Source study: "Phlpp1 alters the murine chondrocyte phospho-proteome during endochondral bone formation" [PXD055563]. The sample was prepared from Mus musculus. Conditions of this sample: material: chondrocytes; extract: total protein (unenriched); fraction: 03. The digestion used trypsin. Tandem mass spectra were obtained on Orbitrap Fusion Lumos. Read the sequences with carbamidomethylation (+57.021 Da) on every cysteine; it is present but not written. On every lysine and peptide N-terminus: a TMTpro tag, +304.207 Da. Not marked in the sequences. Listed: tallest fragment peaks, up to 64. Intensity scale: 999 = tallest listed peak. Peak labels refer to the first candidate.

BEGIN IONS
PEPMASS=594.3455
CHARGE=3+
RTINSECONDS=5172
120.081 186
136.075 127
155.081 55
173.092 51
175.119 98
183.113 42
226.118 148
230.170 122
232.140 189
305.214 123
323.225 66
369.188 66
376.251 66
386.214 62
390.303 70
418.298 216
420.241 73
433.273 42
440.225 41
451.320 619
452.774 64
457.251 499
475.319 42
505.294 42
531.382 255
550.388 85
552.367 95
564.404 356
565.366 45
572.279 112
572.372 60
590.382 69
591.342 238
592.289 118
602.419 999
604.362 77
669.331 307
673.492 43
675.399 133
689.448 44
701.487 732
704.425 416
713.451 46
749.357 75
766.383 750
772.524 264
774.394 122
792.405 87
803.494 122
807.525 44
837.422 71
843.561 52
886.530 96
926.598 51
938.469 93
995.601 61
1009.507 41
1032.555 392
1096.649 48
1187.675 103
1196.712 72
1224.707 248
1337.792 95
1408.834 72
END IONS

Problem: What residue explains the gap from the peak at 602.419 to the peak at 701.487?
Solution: A difference of 99.068 is observed; it matches valine (V), residue mass 99.068.

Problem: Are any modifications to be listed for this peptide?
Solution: Modifications to report: none.

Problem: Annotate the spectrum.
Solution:
m/z 175.119: y1
m/z 386.214: y3
m/z 457.251: y4
m/z 572.279: y5
m/z 669.331: y6
m/z 766.383: y7
m/z 837.422: y8
m/z 938.469: y9
m/z 1009.507: y10
m/z 418.298: b1
m/z 531.382: b2
m/z 602.419: b3
m/z 701.487: b4
m/z 772.524: b5
m/z 843.561: b6
m/z 369.188: y3-17
m/z 440.225: y4-17
m/z 749.357: y7-17
m/z 926.598: b7-18
m/z 390.303: a1
m/z 673.492: a4
m/z 155.081: AT-18 internal
m/z 173.092: AT internal
m/z 305.214: tag ion

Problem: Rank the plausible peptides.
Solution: LLAVAATAPPDAPNR (99%)

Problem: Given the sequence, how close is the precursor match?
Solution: Taking 594.3462 as the calculated m/z, the error equals -1.2 ppm.

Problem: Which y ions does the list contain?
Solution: y1, y3, y4, y5, y6, y7, y8, y9 and y10.